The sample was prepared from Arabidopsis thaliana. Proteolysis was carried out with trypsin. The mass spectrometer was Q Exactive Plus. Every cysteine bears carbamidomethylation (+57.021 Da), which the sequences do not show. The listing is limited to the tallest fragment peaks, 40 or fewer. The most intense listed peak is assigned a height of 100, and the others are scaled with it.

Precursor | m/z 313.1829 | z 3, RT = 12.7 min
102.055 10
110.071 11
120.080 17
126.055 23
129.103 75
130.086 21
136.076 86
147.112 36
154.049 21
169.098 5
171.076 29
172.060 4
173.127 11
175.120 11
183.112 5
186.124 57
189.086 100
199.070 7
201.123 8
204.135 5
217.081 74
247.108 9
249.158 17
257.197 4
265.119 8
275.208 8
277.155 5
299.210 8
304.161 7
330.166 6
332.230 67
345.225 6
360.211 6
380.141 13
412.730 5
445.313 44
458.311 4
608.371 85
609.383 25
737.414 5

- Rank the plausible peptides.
  LSEYIGKK [very high, 99%]

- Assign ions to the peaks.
  102.055 -> E immonium; 129.103 -> y1-H2O; 130.086 -> y1-NH3; 136.076 -> Y immonium; 147.112 -> y1; 173.127 -> a2; 183.112 -> b2-H2O; 186.124 -> internal GK; 189.086 -> internal SE-CO; 199.070 -> internal SE-H2O; 201.123 -> b2; 217.081 -> internal SE; 249.158 -> internal YI-CO; 257.197 -> y2-H2O; 275.208 -> y2; 277.155 -> internal YI; 299.210 -> internal IGK; 330.166 -> b3; 332.230 -> y3; 360.211 -> y6-H2O++; 412.730 -> y7++; 445.313 -> y4; 608.371 -> y5; 737.414 -> y6

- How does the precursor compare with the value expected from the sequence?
  The calculated m/z is 313.1833, so the error is -1.2 ppm.

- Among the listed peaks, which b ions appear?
  b2 and b3.